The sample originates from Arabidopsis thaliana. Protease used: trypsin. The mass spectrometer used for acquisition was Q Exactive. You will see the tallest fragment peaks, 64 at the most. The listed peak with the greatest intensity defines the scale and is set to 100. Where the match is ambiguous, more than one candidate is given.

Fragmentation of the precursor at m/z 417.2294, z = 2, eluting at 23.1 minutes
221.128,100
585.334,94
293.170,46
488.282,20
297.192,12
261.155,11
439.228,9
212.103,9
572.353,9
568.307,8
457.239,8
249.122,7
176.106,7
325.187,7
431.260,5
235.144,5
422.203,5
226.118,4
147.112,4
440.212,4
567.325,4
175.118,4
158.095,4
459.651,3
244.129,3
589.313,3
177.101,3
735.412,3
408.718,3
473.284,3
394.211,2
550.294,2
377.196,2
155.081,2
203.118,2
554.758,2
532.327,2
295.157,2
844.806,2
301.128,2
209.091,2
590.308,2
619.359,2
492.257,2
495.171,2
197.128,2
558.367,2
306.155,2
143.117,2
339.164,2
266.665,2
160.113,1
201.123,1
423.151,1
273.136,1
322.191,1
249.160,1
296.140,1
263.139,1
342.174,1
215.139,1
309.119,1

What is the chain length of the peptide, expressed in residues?
The peptide has 8 residues.

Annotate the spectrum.
y(1) (147.112); y(2) (261.155); y(4) (431.260); y(5) (488.282); y(6) (585.334); y(6)(2+) (293.170); b(2) (249.122); y(2)-17 (244.129); y(6)-17 (568.307); a(2) (221.128); precursor-17(2+) (408.718); PG internal (155.081); PGG internal (212.103); PGGL internal (325.187); GGLN internal (342.174); PGGLN internal (439.228)

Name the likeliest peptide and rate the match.
TFPGGLNK - firm, 98%

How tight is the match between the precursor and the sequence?
Calculated m/z 417.2294 implies an error of -0.1 ppm.